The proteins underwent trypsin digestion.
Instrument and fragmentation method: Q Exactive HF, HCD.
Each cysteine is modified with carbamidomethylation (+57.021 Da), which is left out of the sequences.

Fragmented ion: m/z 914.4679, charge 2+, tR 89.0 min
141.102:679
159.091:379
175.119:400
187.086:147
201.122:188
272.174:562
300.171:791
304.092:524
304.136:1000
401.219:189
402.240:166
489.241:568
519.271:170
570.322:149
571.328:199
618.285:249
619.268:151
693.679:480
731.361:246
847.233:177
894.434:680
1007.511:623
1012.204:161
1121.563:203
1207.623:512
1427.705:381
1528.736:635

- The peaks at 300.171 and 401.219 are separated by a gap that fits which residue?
  Spacing 101.048 -> threonine (T), residue mass 101.048.

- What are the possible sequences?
  LWTGYSLLYLEGQER (prob. 0.99)

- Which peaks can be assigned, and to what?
  175.12 y1, 489.24 y4, 618.29 y5, 731.36 y6, 894.43 y7, 1007.51 y8, 1207.62 y10, 1427.71 y12, 1528.74 y13, 300.17 b2, 401.22 b3, 272.17 a2, 201.12 int. SL, 159.09 Imm-W

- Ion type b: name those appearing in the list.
  b2 and b3.